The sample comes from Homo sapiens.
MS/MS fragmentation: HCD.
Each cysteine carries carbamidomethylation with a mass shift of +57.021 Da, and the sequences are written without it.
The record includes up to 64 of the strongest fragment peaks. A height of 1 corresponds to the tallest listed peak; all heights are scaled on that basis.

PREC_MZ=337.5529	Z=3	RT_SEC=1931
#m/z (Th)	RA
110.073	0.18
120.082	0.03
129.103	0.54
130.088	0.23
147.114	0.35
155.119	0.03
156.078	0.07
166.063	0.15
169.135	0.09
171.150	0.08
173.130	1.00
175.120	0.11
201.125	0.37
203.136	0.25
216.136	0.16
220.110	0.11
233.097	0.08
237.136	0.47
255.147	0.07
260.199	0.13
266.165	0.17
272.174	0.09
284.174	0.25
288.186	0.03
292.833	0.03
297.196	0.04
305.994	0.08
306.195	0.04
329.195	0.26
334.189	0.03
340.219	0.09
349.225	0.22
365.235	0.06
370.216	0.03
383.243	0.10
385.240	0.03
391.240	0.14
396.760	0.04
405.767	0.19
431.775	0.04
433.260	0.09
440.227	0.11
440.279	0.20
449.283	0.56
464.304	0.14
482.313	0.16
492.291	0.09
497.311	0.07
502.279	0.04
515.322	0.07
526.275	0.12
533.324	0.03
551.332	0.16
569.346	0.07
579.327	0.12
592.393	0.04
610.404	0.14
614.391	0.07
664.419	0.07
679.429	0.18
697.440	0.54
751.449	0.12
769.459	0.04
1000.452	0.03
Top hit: LSLSKVVHK
How sure: 99%
Modified residues: none
Precursor error: +8.3 ppm
Bond coverage: 8 of 8
From protein: Serpin B6 (SERPINB6, P35237)
Neutral mass: 1009.637 Da
Peak annotations: 147.114 (y1 +K), 284.174 (y2 +H), 383.243 (y3 +V), 482.313 (y4 +V), 610.404 (y5 +K), 697.440 (y6 +S), 349.225 (y6++), 405.767 (y7++ +L), 449.283 (y8++ +S), 201.125 (b2 +LS), 129.103 (y1-H2O), 130.088 (y1-NH3), 266.165 (y2-H2O), 365.235 (y3-H2O), 464.304 (y4-H2O), 297.196 (y5-NH3++), 679.429 (y6-H2O), 340.219 (y6-H2O++), 396.760 (y7-H2O++), 440.279 (y8-H2O++), 306.195 (b6-NH3++), 173.130 (a2), 216.136 (internal SK), 237.136 (internal VH), 110.073 (immonium H)